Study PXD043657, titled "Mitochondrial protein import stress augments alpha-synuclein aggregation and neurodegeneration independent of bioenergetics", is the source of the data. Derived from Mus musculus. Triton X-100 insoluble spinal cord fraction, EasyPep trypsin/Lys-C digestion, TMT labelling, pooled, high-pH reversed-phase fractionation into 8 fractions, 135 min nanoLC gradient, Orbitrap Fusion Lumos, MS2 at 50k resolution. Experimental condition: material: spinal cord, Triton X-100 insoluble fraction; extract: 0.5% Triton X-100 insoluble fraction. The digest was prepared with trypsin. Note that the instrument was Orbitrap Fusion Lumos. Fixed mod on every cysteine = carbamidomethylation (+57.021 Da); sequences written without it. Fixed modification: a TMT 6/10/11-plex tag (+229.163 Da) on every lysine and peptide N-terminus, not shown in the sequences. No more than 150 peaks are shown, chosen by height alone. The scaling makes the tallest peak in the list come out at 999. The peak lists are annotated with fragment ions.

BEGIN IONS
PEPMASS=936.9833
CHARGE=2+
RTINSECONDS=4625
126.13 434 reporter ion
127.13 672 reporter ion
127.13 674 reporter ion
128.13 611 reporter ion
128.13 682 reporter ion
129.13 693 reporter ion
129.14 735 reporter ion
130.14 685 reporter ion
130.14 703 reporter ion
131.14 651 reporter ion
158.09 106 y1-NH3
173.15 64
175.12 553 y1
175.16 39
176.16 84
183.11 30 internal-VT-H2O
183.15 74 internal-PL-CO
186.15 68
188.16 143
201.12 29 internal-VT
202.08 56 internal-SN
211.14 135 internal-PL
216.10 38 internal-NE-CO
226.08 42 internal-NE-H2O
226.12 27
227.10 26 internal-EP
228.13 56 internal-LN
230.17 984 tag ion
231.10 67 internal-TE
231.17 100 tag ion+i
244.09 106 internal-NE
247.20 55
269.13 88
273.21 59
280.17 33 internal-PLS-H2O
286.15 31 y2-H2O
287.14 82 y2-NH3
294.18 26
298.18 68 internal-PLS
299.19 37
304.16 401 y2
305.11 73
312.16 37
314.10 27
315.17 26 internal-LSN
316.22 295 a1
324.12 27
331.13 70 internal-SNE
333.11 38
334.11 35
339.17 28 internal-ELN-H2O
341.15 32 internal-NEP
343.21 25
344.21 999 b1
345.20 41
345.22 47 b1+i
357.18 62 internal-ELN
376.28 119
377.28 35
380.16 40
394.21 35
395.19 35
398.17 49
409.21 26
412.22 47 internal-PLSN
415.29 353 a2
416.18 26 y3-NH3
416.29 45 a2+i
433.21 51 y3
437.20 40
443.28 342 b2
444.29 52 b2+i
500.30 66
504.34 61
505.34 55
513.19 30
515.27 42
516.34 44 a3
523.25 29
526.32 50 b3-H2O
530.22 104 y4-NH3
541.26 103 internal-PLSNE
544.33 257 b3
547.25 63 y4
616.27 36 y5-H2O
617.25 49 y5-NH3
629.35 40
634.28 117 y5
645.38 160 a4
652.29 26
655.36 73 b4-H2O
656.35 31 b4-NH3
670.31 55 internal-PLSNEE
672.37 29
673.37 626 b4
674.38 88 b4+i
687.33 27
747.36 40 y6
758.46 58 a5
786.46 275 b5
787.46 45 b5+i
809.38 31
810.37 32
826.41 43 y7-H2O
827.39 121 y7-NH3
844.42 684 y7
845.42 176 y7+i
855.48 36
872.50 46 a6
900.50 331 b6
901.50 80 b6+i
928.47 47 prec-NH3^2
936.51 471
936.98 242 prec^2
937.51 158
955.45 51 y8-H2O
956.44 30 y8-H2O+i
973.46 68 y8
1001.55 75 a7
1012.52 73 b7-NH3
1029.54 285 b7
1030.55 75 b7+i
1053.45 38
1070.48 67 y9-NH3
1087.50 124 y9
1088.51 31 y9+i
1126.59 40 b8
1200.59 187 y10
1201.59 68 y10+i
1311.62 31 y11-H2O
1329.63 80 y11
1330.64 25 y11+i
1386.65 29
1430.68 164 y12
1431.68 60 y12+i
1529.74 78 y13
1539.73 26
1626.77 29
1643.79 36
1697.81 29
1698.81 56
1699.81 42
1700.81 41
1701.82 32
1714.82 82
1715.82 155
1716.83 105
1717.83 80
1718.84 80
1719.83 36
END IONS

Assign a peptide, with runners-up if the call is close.
NVTELNEPLSNEER - 99%

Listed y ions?
y1, y2, y3, y4, y5, y6, y7, y8, y9, y10, y11, y12 and y13.

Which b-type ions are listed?
b1, b2, b3, b4, b5, b6, b7 and b8.

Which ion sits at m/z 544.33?
Ion b3 is the peak at m/z 544.33: the first 3 residues (NVT), charge 1+.